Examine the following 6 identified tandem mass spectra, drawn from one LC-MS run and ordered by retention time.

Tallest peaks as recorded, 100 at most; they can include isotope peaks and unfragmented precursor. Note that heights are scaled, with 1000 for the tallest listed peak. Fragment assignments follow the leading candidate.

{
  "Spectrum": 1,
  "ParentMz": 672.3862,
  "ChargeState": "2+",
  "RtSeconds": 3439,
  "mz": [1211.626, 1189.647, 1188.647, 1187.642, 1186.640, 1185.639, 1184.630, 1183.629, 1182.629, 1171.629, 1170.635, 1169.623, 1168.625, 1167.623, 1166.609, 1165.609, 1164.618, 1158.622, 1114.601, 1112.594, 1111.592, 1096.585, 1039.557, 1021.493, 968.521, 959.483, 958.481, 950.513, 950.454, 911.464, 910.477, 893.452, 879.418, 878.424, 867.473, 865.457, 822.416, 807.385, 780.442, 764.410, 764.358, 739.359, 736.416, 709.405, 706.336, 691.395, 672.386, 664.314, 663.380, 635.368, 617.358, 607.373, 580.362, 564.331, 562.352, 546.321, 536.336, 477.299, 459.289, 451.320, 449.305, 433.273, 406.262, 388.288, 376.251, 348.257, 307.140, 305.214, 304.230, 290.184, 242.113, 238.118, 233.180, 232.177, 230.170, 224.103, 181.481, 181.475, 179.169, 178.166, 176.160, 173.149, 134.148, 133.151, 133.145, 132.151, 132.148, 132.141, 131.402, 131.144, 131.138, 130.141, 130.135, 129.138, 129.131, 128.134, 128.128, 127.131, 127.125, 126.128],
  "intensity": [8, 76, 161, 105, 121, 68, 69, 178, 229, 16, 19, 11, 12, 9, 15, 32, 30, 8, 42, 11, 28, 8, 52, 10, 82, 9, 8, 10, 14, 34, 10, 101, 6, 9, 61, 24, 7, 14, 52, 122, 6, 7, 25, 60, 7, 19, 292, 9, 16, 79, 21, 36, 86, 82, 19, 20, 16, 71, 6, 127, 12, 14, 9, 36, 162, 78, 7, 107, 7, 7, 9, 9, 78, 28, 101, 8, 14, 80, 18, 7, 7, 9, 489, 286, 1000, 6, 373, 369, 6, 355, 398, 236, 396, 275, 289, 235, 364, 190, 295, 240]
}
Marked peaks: y(1) = 451.320; y(2) = 580.362; y(3) = 709.405; y(4) = 780.442; y(5) = 867.473; y(6) = 968.521; b(1) = 376.251; b(2) = 477.299; b(3) = 564.331; b(4) = 635.368; b(5) = 764.410; b(6) = 893.452; y(2)-H2O = 562.352; y(3)-H2O = 691.395; y(6)-H2O = 950.513; b(2)-H2O = 459.289; b(3)-H2O = 546.321; b(4)-H2O = 617.358; a(1) = 348.257; a(2) = 449.305; a(3) = 536.336; a(4) = 607.373; a(5) = 736.416; a(6) = 865.457; parent-H2O++ = 663.380; parent++ = 672.386; tag ion = 305.214; tag reporter = 126.128; tag reporter = 127.125; tag reporter = 127.131; tag reporter = 128.128; tag reporter = 128.134; tag reporter = 129.131; tag reporter = 129.138; tag reporter = 130.135; tag reporter = 130.141; tag reporter = 131.138; tag reporter = 131.144; tag reporter = 132.141; tag reporter = 132.148; tag reporter = 132.151; tag reporter = 133.145; tag reporter = 133.151; tag reporter = 134.148
Best hit: [TMTpro]-ATSAEEK[TMTpro] (confidence 0.99)
Error: -0.8 ppm
Matched intensity: 80%
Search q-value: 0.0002
Neutral mass: 1342.758 Da

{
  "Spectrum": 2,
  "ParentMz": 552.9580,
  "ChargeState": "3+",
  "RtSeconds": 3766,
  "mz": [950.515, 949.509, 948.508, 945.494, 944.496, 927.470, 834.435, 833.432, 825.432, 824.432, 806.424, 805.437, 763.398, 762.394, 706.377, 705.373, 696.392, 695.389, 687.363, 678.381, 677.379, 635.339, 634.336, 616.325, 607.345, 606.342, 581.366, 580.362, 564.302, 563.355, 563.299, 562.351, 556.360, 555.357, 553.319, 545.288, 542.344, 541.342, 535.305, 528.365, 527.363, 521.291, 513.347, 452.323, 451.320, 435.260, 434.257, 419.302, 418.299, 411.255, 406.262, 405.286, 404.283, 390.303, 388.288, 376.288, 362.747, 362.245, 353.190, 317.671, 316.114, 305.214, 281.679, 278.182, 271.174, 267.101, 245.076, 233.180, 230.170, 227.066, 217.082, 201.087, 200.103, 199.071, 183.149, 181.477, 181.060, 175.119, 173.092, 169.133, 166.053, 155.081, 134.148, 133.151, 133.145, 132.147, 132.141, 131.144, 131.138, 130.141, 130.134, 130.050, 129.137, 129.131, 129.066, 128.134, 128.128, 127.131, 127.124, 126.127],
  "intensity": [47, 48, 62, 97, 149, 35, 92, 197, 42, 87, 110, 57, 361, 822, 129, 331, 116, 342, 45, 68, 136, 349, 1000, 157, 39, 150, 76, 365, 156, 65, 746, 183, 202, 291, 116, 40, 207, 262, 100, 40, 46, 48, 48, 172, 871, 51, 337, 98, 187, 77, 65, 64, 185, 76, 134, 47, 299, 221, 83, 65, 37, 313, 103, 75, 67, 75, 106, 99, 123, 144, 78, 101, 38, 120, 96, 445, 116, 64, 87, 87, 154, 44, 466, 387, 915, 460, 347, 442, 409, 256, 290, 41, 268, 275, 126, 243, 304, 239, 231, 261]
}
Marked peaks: y(1) = 451.320; y(2) = 580.362; y(3) = 695.389; y(4) = 824.432; b(1) = 434.257; b(2) = 563.299; b(3) = 634.336; b(4) = 705.373; b(5) = 762.394; b(6) = 833.432; y(2)-H2O = 562.351; y(2)-H2O++ = 281.679; y(3)-H2O = 677.379; y(4)-H2O = 806.424; b(2)-H2O = 545.288; b(3)-H2O = 616.325; b(4)-H2O = 687.363; a(1) = 406.262; a(2) = 535.305; a(3) = 606.342; a(6) = 805.437; int. AG = 129.066; int. EA-CO = 173.092; int. AAG = 200.103; int. EA = 201.087; int. ED-CO = 217.082; int. ED-H2O = 227.066; int. ED = 245.076; int. AED = 316.114; tag ion = 305.214; tag reporter = 126.127; tag reporter = 127.124; tag reporter = 127.131; tag reporter = 128.128; tag reporter = 128.134; tag reporter = 129.131; tag reporter = 129.137; tag reporter = 130.134; tag reporter = 130.141; tag reporter = 131.138; tag reporter = 131.144; tag reporter = 132.141; tag reporter = 132.147; tag reporter = 133.145; tag reporter = 133.151; tag reporter = 134.148; b(1) isotope = 435.260; y(1) isotope = 452.323; y(2)-H2O isotope = 563.355; b(2) isotope = 564.302; y(2) isotope = 581.366; a(3) isotope = 607.345; b(3) isotope = 635.339; y(3)-H2O isotope = 678.381; y(3) isotope = 696.392; b(4) isotope = 706.377; b(5) isotope = 763.398; y(4) isotope = 825.432; b(6) isotope = 834.435
Best hit: [TMTpro]-EEAAGAEDEK[TMTpro] (confidence 0.99)
Error: +1.3 ppm
Matched intensity: 75%
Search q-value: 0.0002
Neutral mass: 1655.852 Da

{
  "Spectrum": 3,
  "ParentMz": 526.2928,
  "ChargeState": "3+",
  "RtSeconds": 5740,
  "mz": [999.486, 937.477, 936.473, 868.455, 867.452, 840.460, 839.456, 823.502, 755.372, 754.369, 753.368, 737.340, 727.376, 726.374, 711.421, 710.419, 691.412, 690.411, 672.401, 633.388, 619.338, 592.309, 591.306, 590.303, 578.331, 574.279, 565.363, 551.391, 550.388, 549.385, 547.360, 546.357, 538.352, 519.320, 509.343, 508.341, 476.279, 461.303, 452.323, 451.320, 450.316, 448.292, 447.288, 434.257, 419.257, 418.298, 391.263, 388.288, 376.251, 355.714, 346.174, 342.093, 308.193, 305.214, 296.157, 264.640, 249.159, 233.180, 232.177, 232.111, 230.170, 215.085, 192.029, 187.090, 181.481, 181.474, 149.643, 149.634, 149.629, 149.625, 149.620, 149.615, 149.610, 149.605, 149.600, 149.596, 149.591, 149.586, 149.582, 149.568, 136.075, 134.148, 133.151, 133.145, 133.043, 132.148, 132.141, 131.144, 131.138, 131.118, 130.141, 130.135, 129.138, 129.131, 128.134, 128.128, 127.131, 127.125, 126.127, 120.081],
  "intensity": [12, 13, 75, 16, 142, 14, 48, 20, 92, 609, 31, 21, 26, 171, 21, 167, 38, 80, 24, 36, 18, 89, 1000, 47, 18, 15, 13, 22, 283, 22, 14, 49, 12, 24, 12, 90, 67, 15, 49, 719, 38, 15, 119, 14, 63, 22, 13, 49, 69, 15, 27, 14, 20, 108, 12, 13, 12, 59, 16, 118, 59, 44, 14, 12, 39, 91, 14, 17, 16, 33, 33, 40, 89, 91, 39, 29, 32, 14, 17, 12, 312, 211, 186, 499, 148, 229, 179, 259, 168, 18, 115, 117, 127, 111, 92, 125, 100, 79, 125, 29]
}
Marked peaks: y(1) = 451.320; y(2) = 550.388; y(3) = 710.419; y(3)++ = 355.714; y(4) = 823.502; b(1) = 419.257; b(2) = 476.279; b(3) = 591.306; b(4) = 754.369; b(5) = 867.452; b(3)-NH3 = 574.279; b(4)-NH3 = 737.340; a(1) = 391.263; a(4) = 726.374; a(5) = 839.456; immonium C(cam) = 133.043; immonium Y = 136.075; tag ion = 305.214; tag reporter = 126.127; tag reporter = 127.125; tag reporter = 127.131; tag reporter = 128.128; tag reporter = 128.134; tag reporter = 129.131; tag reporter = 129.138; tag reporter = 130.135; tag reporter = 130.141; tag reporter = 131.138; tag reporter = 131.144; tag reporter = 132.141; tag reporter = 132.148; tag reporter = 133.145; tag reporter = 133.151; tag reporter = 134.148; y(1) isotope = 452.323; y(2) isotope = 551.391; b(3) isotope = 592.309; y(3) isotope = 711.421; a(4) isotope = 727.376; b(4) isotope = 755.372; a(5) isotope = 840.460; b(5) isotope = 868.455
Best hit: [TMTpro]-NGDYLC[Carbamidomethyl]VK[TMTpro] (confidence 0.99)
Error: -0.7 ppm
Matched intensity: 77%
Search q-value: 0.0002
Neutral mass: 1575.857 Da

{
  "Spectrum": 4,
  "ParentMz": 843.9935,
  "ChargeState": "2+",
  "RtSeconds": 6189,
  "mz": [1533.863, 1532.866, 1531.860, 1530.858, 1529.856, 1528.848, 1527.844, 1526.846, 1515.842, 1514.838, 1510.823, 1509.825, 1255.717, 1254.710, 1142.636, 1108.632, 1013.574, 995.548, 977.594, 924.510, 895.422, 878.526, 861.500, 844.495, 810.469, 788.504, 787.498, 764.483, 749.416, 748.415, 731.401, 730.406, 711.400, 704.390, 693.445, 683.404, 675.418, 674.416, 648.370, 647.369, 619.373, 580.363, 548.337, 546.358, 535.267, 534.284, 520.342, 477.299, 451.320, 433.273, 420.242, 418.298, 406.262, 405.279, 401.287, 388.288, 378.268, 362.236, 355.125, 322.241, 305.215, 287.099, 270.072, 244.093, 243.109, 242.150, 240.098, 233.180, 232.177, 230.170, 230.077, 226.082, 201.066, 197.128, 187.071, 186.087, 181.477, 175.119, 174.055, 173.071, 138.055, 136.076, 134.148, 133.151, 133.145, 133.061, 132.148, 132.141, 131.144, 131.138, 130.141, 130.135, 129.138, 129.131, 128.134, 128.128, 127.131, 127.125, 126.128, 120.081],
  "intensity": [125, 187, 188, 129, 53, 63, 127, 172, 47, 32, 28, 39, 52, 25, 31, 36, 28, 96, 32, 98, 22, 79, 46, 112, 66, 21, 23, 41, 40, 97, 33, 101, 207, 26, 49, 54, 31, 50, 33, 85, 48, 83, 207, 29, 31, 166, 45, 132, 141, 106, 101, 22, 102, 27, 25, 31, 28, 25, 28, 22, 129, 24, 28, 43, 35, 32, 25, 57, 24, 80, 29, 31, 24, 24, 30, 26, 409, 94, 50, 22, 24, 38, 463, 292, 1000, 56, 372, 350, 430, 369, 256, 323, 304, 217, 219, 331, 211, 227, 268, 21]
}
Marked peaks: y(1) = 175.119; y(3) = 401.287; y(8) = 1013.574; y(10) = 1254.710; b(1) = 433.273; b(2) = 546.358; b(3) = 674.416; b(4) = 787.498; a(1) = 405.279; tag ion = 305.215; tag reporter = 126.128; tag reporter = 127.125; tag reporter = 127.131; tag reporter = 128.128; tag reporter = 128.134; tag reporter = 129.131; tag reporter = 129.138; tag reporter = 130.135; tag reporter = 130.141; tag reporter = 131.138; tag reporter = 131.144; tag reporter = 132.141; tag reporter = 132.148; tag reporter = 133.145; tag reporter = 133.151; tag reporter = 134.148; b(3) isotope = 675.418; b(4) isotope = 788.504
Best hit: [TMTpro]-QLQLQNQEILR (confidence 0.85); [TMTpro]-QLQLQNQELLR (confidence 0.05)
These differ only by I and L, which have the same mass.
Error: -1.5 ppm
Matched intensity: 56%
Neutral mass: 1685.972 Da

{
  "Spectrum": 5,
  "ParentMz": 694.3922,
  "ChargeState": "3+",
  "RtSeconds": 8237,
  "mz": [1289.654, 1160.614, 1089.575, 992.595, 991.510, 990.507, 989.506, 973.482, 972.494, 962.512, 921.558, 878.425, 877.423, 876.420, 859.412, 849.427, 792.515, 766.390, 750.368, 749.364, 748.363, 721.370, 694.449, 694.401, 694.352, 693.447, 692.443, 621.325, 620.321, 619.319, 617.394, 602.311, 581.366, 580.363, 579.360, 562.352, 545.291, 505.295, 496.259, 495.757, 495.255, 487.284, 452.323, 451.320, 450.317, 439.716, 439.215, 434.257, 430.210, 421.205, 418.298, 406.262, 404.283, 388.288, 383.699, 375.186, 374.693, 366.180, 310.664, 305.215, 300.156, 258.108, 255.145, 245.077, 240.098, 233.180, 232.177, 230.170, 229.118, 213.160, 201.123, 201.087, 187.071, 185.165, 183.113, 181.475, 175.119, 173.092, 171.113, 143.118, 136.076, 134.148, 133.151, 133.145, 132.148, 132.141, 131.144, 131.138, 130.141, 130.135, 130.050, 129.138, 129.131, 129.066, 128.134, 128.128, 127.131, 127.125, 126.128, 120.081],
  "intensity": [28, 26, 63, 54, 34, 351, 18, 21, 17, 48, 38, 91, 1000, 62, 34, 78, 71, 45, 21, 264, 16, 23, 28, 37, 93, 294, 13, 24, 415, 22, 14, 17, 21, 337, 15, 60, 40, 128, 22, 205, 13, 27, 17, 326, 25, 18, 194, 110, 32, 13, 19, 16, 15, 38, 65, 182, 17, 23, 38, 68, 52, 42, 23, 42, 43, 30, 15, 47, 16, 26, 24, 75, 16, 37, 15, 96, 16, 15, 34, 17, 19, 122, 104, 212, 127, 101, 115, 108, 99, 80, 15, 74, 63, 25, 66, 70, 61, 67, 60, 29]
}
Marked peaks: y(1) = 451.320; y(2) = 580.363; y(4) = 792.515; y(5) = 921.558; y(6) = 992.595; b(1) = 434.257; b(2) = 505.295; b(3) = 620.321; b(4) = 749.364; b(5) = 877.423; b(6) = 990.507; b(7) = 1089.575; b(8) = 1160.614; b(9) = 1289.654; y(2)-H2O = 562.352; b(2)-H2O = 487.284; b(3)-H2O = 602.311; b(5)-H2O = 859.412; b(6)-H2O = 972.494; b(6)-NH3 = 973.482; a(1) = 406.262; a(4) = 721.370; a(5) = 849.427; a(6) = 962.512; int. VA-CO = 143.118; int. VA = 171.113; int. AE-CO = 173.092; int. LV-CO = 185.165; int. AD = 187.071; int. AE = 201.087; int. EV-CO = 201.123; int. LV = 213.160; int. EV = 229.118; int. EQ-H2O = 240.098; int. DE = 245.077; int. EQ = 258.108; int. VAE = 300.156; tag ion = 305.215; tag reporter = 126.128; tag reporter = 127.125; tag reporter = 127.131; tag reporter = 128.128; tag reporter = 128.134; tag reporter = 129.131; tag reporter = 129.138; tag reporter = 130.135; tag reporter = 130.141; tag reporter = 131.138; tag reporter = 131.144; tag reporter = 132.141; tag reporter = 132.148; tag reporter = 133.145; tag reporter = 133.151; tag reporter = 134.148; y(1) isotope = 452.323; y(2) isotope = 581.366; b(3) isotope = 621.325; b(4) isotope = 750.368; b(5) isotope = 878.425; b(6) isotope = 991.510
Best hit: [TMTpro]-EADEQLVAEVIEK[TMTpro] (confidence 0.99)
Error: -0.1 ppm
Matched intensity: 75%
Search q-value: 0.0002
Neutral mass: 2080.155 Da

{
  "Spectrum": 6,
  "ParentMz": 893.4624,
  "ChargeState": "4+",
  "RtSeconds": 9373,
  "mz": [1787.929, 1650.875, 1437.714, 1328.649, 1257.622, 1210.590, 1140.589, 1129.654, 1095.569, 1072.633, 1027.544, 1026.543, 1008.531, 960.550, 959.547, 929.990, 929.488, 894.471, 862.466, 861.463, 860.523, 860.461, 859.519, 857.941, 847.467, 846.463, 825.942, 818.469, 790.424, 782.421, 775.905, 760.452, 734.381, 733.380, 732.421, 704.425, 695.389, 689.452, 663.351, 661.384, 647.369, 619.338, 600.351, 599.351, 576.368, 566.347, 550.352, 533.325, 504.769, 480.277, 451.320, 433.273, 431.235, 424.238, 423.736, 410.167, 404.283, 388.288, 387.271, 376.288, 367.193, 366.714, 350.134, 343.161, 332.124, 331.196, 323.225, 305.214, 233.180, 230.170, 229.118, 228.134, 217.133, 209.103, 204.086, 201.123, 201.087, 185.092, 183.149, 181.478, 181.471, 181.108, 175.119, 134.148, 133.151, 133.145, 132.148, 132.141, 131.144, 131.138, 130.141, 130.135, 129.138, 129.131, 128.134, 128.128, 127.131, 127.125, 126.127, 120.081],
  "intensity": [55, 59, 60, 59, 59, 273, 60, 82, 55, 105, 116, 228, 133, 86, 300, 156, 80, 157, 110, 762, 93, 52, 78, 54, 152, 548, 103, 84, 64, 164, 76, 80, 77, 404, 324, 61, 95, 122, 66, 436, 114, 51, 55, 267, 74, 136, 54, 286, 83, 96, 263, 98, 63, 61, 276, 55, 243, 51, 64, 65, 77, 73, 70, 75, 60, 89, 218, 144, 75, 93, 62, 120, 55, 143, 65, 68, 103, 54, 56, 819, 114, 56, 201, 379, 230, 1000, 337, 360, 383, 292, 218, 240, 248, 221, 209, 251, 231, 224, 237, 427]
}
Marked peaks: y(1) = 451.320; y(2) = 566.347; y(3) = 695.389; y(4) = 782.421; y(5) = 929.488; y(6) = 1026.543; y(7) = 1140.589; b(1) = 433.273; b(3) = 619.338; b(4) = 733.380; b(5) = 846.463; b(6) = 959.547; b(7) = 1072.633; b(8) = 1129.654; y(6)-H2O = 1008.531; y(6)-H2O++ = 504.769; a(5) = 818.469; int. IGG = 228.134; int. GGID = 343.161; immonium F = 120.081; tag ion = 305.214; tag reporter = 126.127; tag reporter = 127.125; tag reporter = 127.131; tag reporter = 128.128; tag reporter = 128.134; tag reporter = 129.131; tag reporter = 129.138; tag reporter = 130.135; tag reporter = 130.141; tag reporter = 131.138; tag reporter = 131.144; tag reporter = 132.141; tag reporter = 132.148; tag reporter = 133.145; tag reporter = 133.151; tag reporter = 134.148; b(4) isotope = 734.381; b(5) isotope = 847.467; b(6) isotope = 960.550; y(6) isotope = 1027.544
Best hit: [TMTpro]-QGENLILGFSIGGGIDQDPSQNPFSEDK[TMTpro] (confidence 0.99)
Error: +2.0 ppm
Matched intensity: 54%
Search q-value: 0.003
Neutral mass: 3569.820 Da

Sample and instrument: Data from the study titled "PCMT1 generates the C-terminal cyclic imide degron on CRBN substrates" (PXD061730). Species listed for the study: Homo sapiens and Mus musculus. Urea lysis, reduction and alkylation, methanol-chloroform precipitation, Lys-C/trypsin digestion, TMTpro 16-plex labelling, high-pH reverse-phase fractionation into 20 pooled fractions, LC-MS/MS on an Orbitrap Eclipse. The sample: run type: fraction series; material: hippocampus; tmt channels: wild type and Crbn knockout mice (4 each); fraction: 10. The proteins underwent trypsin digestion. Spectra were recorded on Orbitrap Eclipse using HCD fragmentation.